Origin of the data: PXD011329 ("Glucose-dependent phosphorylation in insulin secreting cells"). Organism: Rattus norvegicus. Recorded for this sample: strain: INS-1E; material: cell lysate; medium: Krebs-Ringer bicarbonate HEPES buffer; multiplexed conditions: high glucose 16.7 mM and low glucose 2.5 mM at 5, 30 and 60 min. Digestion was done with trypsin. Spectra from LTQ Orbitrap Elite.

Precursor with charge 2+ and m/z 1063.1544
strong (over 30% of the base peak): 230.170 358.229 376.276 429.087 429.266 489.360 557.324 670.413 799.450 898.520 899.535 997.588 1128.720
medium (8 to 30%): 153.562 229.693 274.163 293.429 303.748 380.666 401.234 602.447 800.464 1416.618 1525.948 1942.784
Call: [TMT6plex]-QAQIEVVPSASALIIK[TMT6plex], probability 0.99
PTMs: a TMT 6/10/11-plex tag on the N-terminus and a TMT 6/10/11-plex tag on K16
Molecular formula: C91[13C]8H171N21[15N]2O27
Bonds covered: 10 of 15
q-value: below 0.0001
Residues the ladder does not order: P8-L13
What each peak is:
y(9)	1128.720
b(6)	898.520
b(7)	997.588
y(1)	376.276
cleaved tag	230.170
b(1)	358.229
b(5)	799.450
y(2)	489.360
b(3)	557.324
b(2)	429.266
b(4)	670.413
y(3)	602.447